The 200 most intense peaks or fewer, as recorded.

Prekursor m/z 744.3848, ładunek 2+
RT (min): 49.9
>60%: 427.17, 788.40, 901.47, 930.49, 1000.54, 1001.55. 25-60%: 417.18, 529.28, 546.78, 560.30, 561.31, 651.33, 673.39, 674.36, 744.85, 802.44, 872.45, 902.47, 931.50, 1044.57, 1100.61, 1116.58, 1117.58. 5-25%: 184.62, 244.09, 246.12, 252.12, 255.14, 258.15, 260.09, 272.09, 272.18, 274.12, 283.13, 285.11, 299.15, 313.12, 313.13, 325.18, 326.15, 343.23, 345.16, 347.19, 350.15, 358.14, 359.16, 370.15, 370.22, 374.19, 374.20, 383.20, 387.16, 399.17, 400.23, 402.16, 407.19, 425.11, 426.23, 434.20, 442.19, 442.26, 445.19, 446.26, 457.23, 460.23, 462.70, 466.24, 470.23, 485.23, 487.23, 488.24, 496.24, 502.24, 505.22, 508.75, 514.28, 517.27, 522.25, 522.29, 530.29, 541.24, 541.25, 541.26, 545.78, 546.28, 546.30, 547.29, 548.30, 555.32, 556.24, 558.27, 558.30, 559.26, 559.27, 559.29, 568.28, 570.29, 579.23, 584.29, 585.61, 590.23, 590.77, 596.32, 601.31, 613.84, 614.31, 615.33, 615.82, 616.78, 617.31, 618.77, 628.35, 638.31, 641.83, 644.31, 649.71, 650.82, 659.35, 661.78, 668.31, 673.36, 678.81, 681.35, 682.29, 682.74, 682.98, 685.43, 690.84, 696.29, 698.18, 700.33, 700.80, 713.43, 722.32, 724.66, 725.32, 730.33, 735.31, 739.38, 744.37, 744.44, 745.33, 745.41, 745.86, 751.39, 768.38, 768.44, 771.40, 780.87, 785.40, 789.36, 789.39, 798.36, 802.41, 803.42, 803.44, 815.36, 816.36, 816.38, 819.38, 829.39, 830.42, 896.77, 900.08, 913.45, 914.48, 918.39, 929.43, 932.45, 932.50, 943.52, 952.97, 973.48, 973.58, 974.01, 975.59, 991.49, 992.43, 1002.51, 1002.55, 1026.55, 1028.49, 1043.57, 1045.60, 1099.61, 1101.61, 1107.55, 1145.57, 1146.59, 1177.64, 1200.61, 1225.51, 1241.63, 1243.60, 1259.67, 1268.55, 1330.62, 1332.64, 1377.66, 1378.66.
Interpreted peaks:
347.19 y3 +AEK
446.26 y4 +V
560.30 y5 +N
673.39 y6 +I
802.44 y7 +E
930.49 y8 +Q
1043.57 y9 +I
522.29 y9 2+
615.33 y10 2+ +W
445.19 b4
558.27 b5 +I
815.36 b7 +QE
258.15 y2-H2O
785.40 y7-NH3
913.45 y8-NH3
457.23 y8-NH3 2+
1026.55 y9-NH3
427.17 b4-H2O
668.31 b6-H2O
798.36 b7-NH3
485.23 internal QEIN
559.27 b5 M+1
561.31 y5 M+1
803.44 y7 M+1
931.50 y8 M+1
932.50 y8 M+2
Plausible peptides:
* [+57.0215]-GGSWIQEINVAEK (confidence 0.65)
Neutral mass: 1486.755 Da

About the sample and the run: Species sampled: Homo sapiens. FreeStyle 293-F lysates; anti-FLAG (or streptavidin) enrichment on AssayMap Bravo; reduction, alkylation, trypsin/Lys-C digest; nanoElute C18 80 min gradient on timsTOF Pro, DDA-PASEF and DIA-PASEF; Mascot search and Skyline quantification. Sample conditions: strain: FreeStyle 293-F; material: cells; treatment: vehicle (DMSO); time: 10 min. Proteins were proteolysed with trypsin.